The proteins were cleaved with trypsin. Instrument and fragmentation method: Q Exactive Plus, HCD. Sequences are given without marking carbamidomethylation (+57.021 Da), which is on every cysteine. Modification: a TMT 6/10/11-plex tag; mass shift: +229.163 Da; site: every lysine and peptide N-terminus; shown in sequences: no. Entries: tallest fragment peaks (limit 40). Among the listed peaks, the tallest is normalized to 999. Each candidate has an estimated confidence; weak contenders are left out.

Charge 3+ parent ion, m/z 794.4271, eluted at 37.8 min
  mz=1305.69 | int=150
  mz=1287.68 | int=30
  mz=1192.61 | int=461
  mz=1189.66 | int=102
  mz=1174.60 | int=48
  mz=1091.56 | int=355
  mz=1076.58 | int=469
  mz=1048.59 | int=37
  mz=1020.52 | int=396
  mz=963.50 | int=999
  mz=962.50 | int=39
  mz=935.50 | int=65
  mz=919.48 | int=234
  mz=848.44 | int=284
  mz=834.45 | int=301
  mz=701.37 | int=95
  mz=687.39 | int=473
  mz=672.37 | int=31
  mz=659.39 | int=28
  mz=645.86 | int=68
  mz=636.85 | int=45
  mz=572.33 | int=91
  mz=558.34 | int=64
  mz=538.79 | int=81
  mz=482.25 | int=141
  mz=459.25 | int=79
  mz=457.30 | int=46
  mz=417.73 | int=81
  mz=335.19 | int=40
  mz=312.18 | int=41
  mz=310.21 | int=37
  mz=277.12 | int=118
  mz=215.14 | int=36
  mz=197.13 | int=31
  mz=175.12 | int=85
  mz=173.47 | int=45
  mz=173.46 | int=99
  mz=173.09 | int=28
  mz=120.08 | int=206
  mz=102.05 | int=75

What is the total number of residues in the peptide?
Residues: 19.

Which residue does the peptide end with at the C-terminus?
Arginine, written R.

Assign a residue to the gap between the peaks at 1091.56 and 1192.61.
With a residue mass of 101.05, threonine (T) matches the gap of 101.05.

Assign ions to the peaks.
175.12 → y1 +R
312.18 → y2 +H
459.25 → y3 +F
572.33 → y4 +L
701.37 → y5 +E
848.44 → y6 +F
919.48 → y7 +A
1020.52 → y8 +T
1091.56 → y9 +A
1192.61 → y10 +T
1305.69 → y11 +L
457.30 → b3 +VGA
558.34 → b4 +T
687.39 → b5 +E
834.45 → b6 +F
963.50 → b7 +E
1076.58 → b8 +L
1189.66 → b9 +L
1174.60 → y10-18
1287.68 → y11-18
659.39 → a5
935.50 → a7
1048.59 → a8
173.09 → int(AT)
197.13 → int(LT-18)
215.14 → int(LT)
277.12 → int(EF)
102.05 → immonium E
120.08 → immonium F

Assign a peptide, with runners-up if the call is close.
VGATEFELLTATAFELFHR (very strong, 99%)